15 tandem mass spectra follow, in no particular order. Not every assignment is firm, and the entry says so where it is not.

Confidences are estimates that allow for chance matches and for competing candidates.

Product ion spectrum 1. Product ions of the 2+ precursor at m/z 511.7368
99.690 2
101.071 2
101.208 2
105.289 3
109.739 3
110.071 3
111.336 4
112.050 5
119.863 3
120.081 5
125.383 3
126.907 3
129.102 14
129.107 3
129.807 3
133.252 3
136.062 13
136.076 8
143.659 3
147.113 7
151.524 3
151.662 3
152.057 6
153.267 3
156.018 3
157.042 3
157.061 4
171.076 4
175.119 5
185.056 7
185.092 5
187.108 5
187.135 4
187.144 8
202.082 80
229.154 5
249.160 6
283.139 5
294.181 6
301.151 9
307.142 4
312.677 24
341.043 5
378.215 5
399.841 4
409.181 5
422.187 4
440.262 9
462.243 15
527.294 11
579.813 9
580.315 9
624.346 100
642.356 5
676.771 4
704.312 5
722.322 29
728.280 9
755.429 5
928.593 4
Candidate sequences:
- SNVPSPVS[Phospho]R, 55%
- SNVPS[Phospho]PVSR, 40%
Measured neutral mass: 1021.459 Da
Fragment ions (first sequence): y(6)-H3PO4 at 624.346; b(2) at 202.082; y(6) at 722.322; y(6)-H3PO4++ at 312.677; y(5)-H3PO4 at 527.294; y(4)-H3PO4 at 440.262; b(3) at 301.151; b(2)-NH3 at 185.056; y(6)-H2O at 704.312; int. PS at 185.092; y(1) at 175.119; b(3)-H2O at 283.139

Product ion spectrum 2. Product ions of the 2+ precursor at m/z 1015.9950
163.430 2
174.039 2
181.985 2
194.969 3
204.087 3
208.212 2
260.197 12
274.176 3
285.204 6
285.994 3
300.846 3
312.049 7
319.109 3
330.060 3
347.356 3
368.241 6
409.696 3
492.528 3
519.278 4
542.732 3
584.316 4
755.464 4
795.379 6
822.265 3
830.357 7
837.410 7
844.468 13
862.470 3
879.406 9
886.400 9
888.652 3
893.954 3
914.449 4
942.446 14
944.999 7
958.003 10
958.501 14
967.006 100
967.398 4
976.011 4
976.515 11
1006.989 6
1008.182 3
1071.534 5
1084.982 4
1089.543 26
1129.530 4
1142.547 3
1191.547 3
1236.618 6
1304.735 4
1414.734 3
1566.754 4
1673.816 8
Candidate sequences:
- RKT[Phospho]SELFPLSGSESGDIK, 60%
- RKTS[Phospho]ELFPLSGSESGDIK, 40%
Measured neutral mass: 2029.975 Da
Fragment ions (first sequence): p-H3PO4++ at 967.006; y(11) at 1089.543; b(7) at 942.446; b(7)-H3PO4 at 844.468; y(2) at 260.197; b(16)++ at 886.400; y(9) at 879.406; b(16)-H3PO4 at 1673.816; b(16)-H3PO4++ at 837.410; b(2) at 285.204; b(6) at 795.379; b(3)-H3PO4 at 368.241; p-H2O++ at 1006.989; y(12) at 1236.618; y(11)-H2O at 1071.534; a(7) at 914.449; b(5)-H3PO4 at 584.316; y(5) at 519.278; b(13)-H3PO4 at 1414.734; b(17)-H3PO4++ at 893.954

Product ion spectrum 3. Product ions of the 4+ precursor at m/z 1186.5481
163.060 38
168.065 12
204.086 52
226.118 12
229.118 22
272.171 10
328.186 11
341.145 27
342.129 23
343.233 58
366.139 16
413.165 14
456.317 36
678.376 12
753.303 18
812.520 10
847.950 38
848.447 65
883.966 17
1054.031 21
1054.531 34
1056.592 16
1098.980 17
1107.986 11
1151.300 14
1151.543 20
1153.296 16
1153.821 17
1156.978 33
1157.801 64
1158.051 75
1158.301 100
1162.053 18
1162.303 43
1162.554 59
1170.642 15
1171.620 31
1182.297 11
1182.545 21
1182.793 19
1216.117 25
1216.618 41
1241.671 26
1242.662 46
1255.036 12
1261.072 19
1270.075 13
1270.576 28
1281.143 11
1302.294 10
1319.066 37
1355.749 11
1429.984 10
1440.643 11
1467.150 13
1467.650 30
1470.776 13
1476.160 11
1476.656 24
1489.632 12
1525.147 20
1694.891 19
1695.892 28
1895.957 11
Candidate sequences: no confident match
Measured neutral mass: 4742.163 Da

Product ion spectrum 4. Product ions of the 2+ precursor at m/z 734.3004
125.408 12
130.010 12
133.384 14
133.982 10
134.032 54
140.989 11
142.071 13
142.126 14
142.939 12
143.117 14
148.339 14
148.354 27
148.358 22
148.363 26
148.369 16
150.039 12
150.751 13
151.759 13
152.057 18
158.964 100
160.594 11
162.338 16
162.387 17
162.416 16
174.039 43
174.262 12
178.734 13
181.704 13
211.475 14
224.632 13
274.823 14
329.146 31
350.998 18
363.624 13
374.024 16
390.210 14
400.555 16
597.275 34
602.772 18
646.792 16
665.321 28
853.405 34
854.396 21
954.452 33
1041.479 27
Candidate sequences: no reliable match
Measured neutral mass: 1466.586 Da

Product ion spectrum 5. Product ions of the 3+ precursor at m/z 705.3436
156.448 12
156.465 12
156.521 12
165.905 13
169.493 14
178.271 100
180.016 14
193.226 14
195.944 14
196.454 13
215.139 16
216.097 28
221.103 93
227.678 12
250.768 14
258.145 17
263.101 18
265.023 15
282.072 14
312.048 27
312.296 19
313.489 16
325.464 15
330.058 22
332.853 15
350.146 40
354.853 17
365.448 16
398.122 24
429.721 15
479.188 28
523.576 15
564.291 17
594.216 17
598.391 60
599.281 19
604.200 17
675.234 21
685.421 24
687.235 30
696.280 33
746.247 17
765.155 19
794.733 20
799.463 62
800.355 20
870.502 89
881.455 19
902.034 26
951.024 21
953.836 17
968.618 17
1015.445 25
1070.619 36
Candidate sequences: unknown
Measured neutral mass: 2113.009 Da

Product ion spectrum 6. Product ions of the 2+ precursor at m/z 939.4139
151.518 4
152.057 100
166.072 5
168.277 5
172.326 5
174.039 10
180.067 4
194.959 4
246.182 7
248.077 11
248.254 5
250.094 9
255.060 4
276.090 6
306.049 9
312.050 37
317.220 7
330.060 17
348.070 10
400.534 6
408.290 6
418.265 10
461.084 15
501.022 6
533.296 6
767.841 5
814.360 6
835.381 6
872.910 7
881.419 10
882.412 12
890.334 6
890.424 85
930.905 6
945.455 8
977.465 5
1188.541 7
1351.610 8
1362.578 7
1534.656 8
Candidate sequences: unassigned
Measured neutral mass: 1876.813 Da

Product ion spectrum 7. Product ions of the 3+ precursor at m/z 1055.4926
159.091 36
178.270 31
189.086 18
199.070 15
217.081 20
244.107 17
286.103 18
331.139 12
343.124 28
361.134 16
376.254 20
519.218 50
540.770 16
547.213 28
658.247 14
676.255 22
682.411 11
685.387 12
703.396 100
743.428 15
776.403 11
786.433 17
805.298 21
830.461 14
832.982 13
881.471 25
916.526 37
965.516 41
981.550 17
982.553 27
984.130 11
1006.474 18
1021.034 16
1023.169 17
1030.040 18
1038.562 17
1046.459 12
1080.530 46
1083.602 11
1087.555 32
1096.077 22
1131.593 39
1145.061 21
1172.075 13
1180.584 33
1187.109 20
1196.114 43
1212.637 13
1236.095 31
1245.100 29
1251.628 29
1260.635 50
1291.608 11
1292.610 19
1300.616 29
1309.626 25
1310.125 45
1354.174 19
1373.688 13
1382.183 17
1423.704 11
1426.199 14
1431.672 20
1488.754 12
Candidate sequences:
- DTSGWEEADDEPAPIKIETPVT[Phospho]PTETKK, 98%
Modified residues: phosphorylation on T22 | Chemical formula: C134H211N32O54P | Measured neutral mass: 3163.456 Da
Fragment ions: y(6) at 703.396; a(5) at 519.218; y(23)-H3PO4++ at 1260.635; y(9) at 1080.530; y(23)++ 13C at 1310.125; y(22)-H3PO4++ at 1196.114; y(17)++ at 965.516; y(21)-H3PO4++ at 1131.593; y(17)-H3PO4++ at 916.526; imm. W at 159.091; y(21)++ at 1180.584; y(19)++ at 1087.555; y(22)-H2O++ at 1236.095; y(23)-H2O++ at 1300.616; y(22)++ at 1245.100; b(4)-H2O at 343.124; b(5) at 547.213; y(9)-H3PO4 at 982.553; y(23)++ at 1309.626; y(15)++ at 881.471; b(6) at 676.255; y(20)-H3PO4++ at 1096.077; b(7) at 805.298; y(20)++ at 1145.061; b(2) at 217.081; y(3) at 376.254; y(11)-H2O at 1292.610; y(18)++ at 1030.040; a(2) at 189.086; b(3)-H2O at 286.103; y(7)-H3PO4 at 786.433; int. GW at 244.107; y(25)-H3PO4++ at 1382.183; y(19)-H3PO4++ at 1038.562; y(18)-H2O++ at 1021.034; b(4) at 361.134; y(9)++ at 540.770; b(2)-H2O at 199.070; b(6)-H2O at 658.247; y(11)-H3PO4 at 1212.637; y(21)-NH3++ at 1172.075; int. SGW at 331.139; y(6)-H2O at 685.387; y(13)++ at 776.403; y(10)-H3PO4 at 1083.602; y(12) at 1423.704; int. PIKIET at 682.411

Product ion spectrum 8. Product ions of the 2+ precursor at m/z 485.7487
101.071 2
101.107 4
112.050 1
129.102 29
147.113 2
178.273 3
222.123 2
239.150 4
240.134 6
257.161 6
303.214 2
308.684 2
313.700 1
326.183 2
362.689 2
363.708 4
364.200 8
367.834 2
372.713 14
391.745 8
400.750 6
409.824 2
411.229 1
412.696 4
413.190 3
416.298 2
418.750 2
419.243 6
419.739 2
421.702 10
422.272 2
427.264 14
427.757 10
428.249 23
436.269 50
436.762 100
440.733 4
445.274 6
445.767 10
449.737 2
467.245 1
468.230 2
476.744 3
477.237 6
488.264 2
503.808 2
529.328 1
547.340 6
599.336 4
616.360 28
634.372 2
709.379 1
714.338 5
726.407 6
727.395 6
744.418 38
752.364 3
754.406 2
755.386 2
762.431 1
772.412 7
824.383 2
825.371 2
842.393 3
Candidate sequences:
- KQS[Phospho]MLRK, 99%
Modified residues: phosphorylation on S3 | Chemical formula: C37H72N13O13PS | Measured neutral mass: 969.483 Da
Fragment ions: p-H3PO4++ at 436.762; y(6)-H3PO4 at 744.418; y(1)-H2O at 129.102; y(5)-H3PO4 at 616.360; y(6)-H3PO4++ at 372.713; y(6)++ at 421.702; p-NH3++ at 477.237; b(6)-H3PO4 at 726.407; y(4) at 547.340; b(2)-NH3 at 240.134; b(2) at 257.161; y(5) at 714.338; b(6)-H3PO4++ at 363.708; b(6)++ at 412.696; b(2)-H2O at 239.150; a(1) at 101.107; p-H2O++ at 476.744; y(6)-NH3++ at 413.190; y(6) at 842.393; y(6)-NH3 at 825.371; y(3) at 416.298; y(1) at 147.113; y(2) at 303.214; y(5)-H3PO4++ at 308.684; b(3)-H3PO4 at 326.183; b(6) at 824.383; imm. Q at 101.071; y(4)-H2O at 529.328

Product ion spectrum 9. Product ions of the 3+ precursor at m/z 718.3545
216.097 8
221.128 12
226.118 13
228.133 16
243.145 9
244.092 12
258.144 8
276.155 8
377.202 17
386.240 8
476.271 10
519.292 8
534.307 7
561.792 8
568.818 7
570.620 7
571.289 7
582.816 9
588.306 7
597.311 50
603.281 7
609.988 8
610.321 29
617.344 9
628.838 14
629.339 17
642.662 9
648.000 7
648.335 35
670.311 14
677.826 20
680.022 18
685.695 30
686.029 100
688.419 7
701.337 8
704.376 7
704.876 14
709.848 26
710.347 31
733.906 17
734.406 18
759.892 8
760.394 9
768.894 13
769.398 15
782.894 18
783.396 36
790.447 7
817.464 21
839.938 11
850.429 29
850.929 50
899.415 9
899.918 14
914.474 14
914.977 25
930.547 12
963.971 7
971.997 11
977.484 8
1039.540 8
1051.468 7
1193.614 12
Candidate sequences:
- INKYESSPS[Phospho]HIELVVTEK, 95%
Modified residues: phosphorylation on S9 | Chemical formula: C92H150N23O34P | Measured neutral mass: 2152.042 Da
Fragment ions: y(15)-H3PO4++ 13C at 850.929; b(5) at 648.335; y(12)++ 13C at 710.347; p-H3PO4+++ at 685.695; y(15)-H3PO4++ at 850.429; y(12)++ at 709.848; y(16)-H3PO4++ 13C at 914.977; y(7) at 817.464; y(3) at 377.202; b(2) at 228.133; y(14)-H3PO4++ 13C at 769.398; y(16)-H3PO4++ at 914.474; y(15)++ 13C at 899.918; y(14)-H3PO4++ at 768.894; y(8) at 930.547; b(15)-H3PO4++ at 839.938; y(4) at 476.271; y(15)++ at 899.415; y(11)-H3PO4++ at 617.344; y(12)-NH3++ at 701.337; b(4) at 519.292; y(2)-H2O at 258.144; y(2) at 276.155; y(13)-H3PO4++ at 704.376; y(6) at 688.419; y(9)++ at 534.307; y(10)-H3PO4++ at 568.818

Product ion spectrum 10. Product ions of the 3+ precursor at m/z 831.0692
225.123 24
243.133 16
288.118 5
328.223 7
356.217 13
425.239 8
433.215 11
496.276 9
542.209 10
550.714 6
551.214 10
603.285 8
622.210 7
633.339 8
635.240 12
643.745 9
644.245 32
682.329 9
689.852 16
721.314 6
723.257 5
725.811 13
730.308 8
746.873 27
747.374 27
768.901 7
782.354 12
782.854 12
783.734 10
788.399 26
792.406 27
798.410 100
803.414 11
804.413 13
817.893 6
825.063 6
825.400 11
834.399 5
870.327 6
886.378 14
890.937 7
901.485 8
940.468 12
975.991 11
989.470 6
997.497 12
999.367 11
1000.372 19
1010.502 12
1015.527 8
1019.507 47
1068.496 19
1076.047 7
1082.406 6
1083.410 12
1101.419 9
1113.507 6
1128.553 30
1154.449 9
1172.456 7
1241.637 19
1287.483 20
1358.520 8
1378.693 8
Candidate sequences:
- [Acetyl]-SLISAVEDRDIHNIGKTS[Phospho]GGGSR, 65%
- [Acetyl]-SLISAVEDRDIHNIGKT[Phospho]SGGGSR, 30%
Measured neutral mass: 2490.186 Da
Fragment ions (first sequence): p-H3PO4+++ at 798.410; y(20)-H3PO4++ at 1019.507; b(10) at 1128.553; b(13)++ 13C at 747.374; b(13)++ at 746.873; y(9)-H3PO4 at 788.399; b(2)-H2O at 225.123; b(11) at 1241.637; y(20)++ at 1068.496; b(12)++ at 689.852; b(2) at 243.133; y(9) at 886.378; b(3) at 356.217; y(18)-H3PO4++ at 940.468; p-NH3+++ at 825.400; b(14)++ at 803.414; y(19)-H3PO4++ at 975.991; y(5) at 433.215; y(13)++ at 682.329; b(5)-H2O at 496.276; y(11)-H3PO4 at 1015.527; y(13)-H3PO4++ at 633.339; b(4)-H2O at 425.239; y(7)-H3PO4 at 603.285; b(12) at 1378.693; y(10)-H3PO4 at 901.485; y(17)-H3PO4++ at 890.937; a(3) at 328.223; y(21)-H3PO4++ at 1076.047; y(15)-H3PO4++ at 768.901; y(11) at 1113.507; y(15)++ at 817.893; y(18)++ at 989.470; p-H2O+++ at 825.063

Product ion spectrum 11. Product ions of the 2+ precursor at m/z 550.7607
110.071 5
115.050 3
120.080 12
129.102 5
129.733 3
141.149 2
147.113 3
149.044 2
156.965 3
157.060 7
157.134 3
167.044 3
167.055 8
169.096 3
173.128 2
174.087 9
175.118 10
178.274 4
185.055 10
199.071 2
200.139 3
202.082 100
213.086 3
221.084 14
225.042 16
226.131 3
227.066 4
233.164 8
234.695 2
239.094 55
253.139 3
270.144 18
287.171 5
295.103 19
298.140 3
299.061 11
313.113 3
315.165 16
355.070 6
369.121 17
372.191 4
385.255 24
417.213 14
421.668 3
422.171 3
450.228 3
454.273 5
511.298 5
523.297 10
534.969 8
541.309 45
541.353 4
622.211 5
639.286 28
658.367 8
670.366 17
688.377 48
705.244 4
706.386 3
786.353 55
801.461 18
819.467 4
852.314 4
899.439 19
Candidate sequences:
- SNIFSS[Phospho]PIR, 95%
Modified residues: phosphorylation on S6 | Chemical formula: C45H74N13O17P | Measured neutral mass: 1099.507 Da
Fragment ions: b(2) at 202.082; y(6) at 786.353; y(6)-H3PO4 at 688.377; y(5)-H3PO4 at 541.309; y(5) at 639.286; y(3) at 385.255; y(7) at 899.439; y(7)-H3PO4 at 801.461; b(3) at 315.165; imm. F at 120.080; y(1) at 175.118; b(2)-NH3 at 185.055; a(2) at 174.087; y(4)-H3PO4 at 454.273; a(3) at 287.171; b(3)-NH3 at 298.140; y(7)++ at 450.228

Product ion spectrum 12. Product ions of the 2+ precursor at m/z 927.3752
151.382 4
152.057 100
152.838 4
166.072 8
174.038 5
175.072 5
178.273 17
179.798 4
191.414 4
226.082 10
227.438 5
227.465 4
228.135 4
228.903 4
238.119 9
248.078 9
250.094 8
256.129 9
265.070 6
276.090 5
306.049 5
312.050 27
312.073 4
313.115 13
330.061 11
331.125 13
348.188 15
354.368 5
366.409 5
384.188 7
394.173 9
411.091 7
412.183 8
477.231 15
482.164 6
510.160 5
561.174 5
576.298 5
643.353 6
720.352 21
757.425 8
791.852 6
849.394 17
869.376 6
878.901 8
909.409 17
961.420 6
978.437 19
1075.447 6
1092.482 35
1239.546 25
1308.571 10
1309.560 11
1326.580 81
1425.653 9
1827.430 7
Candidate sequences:
- SSS[Phospho]SVSFNEEGSVESNK, 65%
- SS[Phospho]SSVSFNEEGSVESNK, 15%
- SSSS[Phospho]VSFNEEGSVESNK, 15%
- S[Phospho]SSSVSFNEEGSVESNK, 5%
Measured neutral mass: 1852.736 Da
Fragment ions (first sequence): y(12) at 1326.580; y(10) at 1092.482; y(11) at 1239.546; y(7) at 720.352; y(9) at 978.437; y(8) at 849.394; y(3) at 348.188; y(4) at 477.231; b(4)-H3PO4 at 331.125; y(12)-NH3 at 1309.560; y(12)-H2O at 1308.571; y(13) at 1425.653; b(4)-H2O at 411.091; y(10)-NH3 at 1075.447; y(9)-NH3 at 961.420; b(5)-H2O at 510.160; y(5) at 576.298; b(2) at 175.072

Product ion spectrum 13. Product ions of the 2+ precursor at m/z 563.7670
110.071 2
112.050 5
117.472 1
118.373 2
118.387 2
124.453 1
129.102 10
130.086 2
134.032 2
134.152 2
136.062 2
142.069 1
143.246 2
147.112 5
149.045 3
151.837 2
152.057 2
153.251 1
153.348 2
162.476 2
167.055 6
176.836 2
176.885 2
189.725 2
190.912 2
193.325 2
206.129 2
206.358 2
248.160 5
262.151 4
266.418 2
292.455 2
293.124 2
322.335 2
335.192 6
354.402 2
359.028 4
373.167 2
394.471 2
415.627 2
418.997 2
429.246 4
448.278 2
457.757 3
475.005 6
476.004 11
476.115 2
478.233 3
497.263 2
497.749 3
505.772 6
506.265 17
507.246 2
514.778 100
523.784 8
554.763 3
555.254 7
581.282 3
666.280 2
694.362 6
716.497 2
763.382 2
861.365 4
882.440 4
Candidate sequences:
- NGPSRS[Phospho]ISTK, 60%
- NGPS[Phospho]RSISTK, 40%
Measured neutral mass: 1125.519 Da
Fragment ions (first sequence): p-H3PO4++ at 514.778; y(1)-H2O at 129.102; p-NH3++ at 555.254; y(3) at 335.192; b(7)-H3PO4 at 694.362; y(2) at 248.160; y(1) at 147.112; b(9)-H3PO4 at 882.440; y(8)-H3PO4++ at 429.246; b(8)-H2O at 861.365; b(6)-H3PO4 at 581.282; y(9)-H3PO4++ at 457.757; p-H2O++ at 554.763; y(8)++ at 478.233; y(1)-NH3 at 130.086; y(4) at 448.278

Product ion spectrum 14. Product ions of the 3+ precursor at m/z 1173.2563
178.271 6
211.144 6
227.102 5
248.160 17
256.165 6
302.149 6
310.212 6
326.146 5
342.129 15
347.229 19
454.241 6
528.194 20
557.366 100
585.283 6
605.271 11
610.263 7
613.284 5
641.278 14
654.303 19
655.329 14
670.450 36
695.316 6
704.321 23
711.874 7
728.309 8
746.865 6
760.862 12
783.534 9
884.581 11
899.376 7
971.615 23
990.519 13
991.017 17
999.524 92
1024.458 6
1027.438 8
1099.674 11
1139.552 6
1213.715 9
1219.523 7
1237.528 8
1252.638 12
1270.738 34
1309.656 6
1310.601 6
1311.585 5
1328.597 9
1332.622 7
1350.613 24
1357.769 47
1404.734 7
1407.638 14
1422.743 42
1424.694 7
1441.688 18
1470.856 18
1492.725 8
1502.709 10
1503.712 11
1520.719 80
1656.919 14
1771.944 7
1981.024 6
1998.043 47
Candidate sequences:
- TSHKMS[Phospho]PTSSIIGIPEDGELSGNQSTILPIVTK, 85%
- TSHKMSPTS[Phospho]SIIGIPEDGELSGNQSTILPIVTK, 10%
Modified residues: phosphorylation on S6 | Chemical formula: C148H250N39O55PS | Measured neutral mass: 3516.747 Da
Fragment ions (first sequence): y(5) at 557.366; y(19)++ at 999.524; b(14) at 1520.719; y(13) at 1357.769; y(19) at 1998.043; b(14)-H3PO4 at 1422.743; y(6) at 670.450; y(12) at 1270.738; b(12) at 1350.613; b(13)++ at 704.321; y(9) at 971.615; int. PEDGE at 528.194; b(6)-H3PO4 at 654.303; y(3) at 347.229; y(14) at 1470.856; y(2) at 248.160; y(19)-NH3++ at 991.017; int. PED at 342.129; y(16) at 1656.919; b(13) at 1407.638; int. PEDGEL at 641.278; b(13)-H3PO4++ at 655.329; y(19)-H2O++ at 990.519; b(12)-H3PO4 at 1252.638; b(14)++ at 760.862; y(8) at 884.581; y(10) at 1099.674; b(14)-H2O 13C at 1503.712; b(14)-H2O at 1502.709; y(7) at 783.534; y(11) at 1213.715; b(11) at 1237.528; a(14) at 1492.725; b(11)-H2O at 1219.523; b(11)-H2O++ at 610.263; b(14)-H3PO4++ at 711.874; y(17) at 1771.944; b(5) at 585.283; b(4) at 454.241; int. IP at 211.144; b(11)-H3PO4 at 1139.552; b(13)-H2O++ at 695.316; b(19)++ at 1024.458; b(13)-H3PO4 at 1309.656; int. PIV at 310.212; y(19)-NH3 at 1981.024; int. PE at 227.102; b(3) at 326.146

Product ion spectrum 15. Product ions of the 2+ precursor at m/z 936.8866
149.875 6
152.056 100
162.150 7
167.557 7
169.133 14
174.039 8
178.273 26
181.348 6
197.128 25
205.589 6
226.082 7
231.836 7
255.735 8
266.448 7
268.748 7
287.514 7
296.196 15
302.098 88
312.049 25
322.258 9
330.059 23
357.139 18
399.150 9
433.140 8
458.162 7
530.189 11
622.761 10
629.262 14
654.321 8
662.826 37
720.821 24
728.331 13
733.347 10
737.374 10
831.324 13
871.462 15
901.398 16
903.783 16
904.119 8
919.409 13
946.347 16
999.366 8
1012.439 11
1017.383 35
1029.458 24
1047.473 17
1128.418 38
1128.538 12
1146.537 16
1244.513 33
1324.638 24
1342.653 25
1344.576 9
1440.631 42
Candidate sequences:
- ADDMPVVQADNQTSSS[Phospho]K, 40%
- ADDMPVVQADNQTS[Phospho]SSK, 25%
- ADDMPVVQADNQTSS[Phospho]SK, 25%
- ADDMPVVQADNQT[Phospho]SSSK, 10%
Measured neutral mass: 1871.759 Da
Fragment ions (first sequence): b(3) at 302.098; y(13) at 1440.631; y(10)-NH3 at 1128.418; y(9) at 1017.383; y(11) at 1244.513; y(13)-H3PO4 at 1342.653; int. PV at 197.128; y(13)++ at 720.821; y(10)-H3PO4 at 1047.473; y(11)-H3PO4 at 1146.537; y(8) at 946.347; int. PVV at 296.196; b(6) at 629.262; int. PV-CO at 169.133; y(7) at 831.324; y(9)-H3PO4 at 919.409; b(7) at 728.331; b(5) at 530.189; y(11)++ at 622.761; y(7)-H3PO4 at 733.347; b(4) at 433.140; y(9)-H2O at 999.366

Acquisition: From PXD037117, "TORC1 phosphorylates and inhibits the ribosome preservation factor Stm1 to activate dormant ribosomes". The study covers Saccharomyces cerevisiae and Homo sapiens. Acquisition was done on Orbitrap Fusion Lumos.